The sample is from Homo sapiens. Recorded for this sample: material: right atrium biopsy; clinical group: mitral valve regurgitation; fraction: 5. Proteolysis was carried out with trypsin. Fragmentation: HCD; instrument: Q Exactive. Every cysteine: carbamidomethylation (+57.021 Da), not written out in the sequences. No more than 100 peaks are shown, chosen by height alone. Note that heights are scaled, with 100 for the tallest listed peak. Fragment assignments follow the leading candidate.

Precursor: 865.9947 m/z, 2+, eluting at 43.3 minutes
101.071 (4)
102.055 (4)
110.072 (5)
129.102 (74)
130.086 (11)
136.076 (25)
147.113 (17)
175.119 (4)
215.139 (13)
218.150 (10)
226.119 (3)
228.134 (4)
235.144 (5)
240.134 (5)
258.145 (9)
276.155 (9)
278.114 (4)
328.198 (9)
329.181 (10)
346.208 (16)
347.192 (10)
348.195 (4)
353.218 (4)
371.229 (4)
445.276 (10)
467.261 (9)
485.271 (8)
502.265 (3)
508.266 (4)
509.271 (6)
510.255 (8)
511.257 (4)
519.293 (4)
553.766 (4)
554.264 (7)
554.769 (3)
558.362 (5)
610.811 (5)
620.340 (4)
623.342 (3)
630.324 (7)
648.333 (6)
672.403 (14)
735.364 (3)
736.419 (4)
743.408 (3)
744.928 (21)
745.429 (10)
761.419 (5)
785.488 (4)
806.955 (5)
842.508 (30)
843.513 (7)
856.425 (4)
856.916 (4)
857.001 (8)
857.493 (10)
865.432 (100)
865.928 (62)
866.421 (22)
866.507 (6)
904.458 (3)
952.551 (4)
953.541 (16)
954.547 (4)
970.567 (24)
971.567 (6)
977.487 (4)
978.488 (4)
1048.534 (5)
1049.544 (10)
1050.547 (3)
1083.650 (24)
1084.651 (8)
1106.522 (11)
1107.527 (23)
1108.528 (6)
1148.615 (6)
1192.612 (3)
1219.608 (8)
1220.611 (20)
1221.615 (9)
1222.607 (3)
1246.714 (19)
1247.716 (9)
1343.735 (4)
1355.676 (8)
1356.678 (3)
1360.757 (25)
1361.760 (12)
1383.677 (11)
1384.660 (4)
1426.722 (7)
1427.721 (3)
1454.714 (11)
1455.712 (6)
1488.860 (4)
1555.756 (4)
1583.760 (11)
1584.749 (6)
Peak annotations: 147.113 (y1 +K), 218.150 (y2 +A), 346.208 (y3 +Q), 445.276 (y4 +V), 558.362 (y5 +L), 672.403 (y6 +N), 785.488 (y7 +I), 842.508 (y8 +G), 970.567 (y9 +Q), 1083.650 (y10 +I), 1246.714 (y11 +Y), 1360.757 (y12 +N), 1488.860 (y13 +K), 744.928 (y13(2+)), 371.229 (b3 +EIK), 485.271 (b4 +N), 648.333 (b5 +Y), 761.419 (b6 +I), 129.102 (y1-H2O), 130.086 (y1-NH3), 328.198 (y3-H2O), 329.181 (y3-NH3), 953.541 (y9-NH3), 1343.735 (y12-NH3), 736.419 (y13-NH3(2+)), 353.218 (b3-H2O), 467.261 (b4-H2O), 630.324 (b5-H2O), 743.408 (b6-H2O), 102.055 (a1), 215.139 (a2), 620.340 (a5), 228.134 (int. IN), 278.114 (int. NY), 519.293 (int. IKNY), 101.071 (imm(Q)), 136.076 (imm(Y)), 745.429 (y13(2+)+i), 843.513 (y8+i), 954.547 (y9-NH3+i), 971.567 (y9+i), 1084.651 (y10+i), 1247.716 (y11+i), 1361.760 (y12+i)
Match: EIKNYIQGINLVQAK (prob. 0.99)
Elemental formula: C78H131N21O23
Intensity explained: 50%
Protein: Large ribosomal subunit protein bL12m (MRPL12, P52815)
Protein positions: 148-162
Measured neutral mass: 1729.975 Da
Stretches of unproven order: E1-I2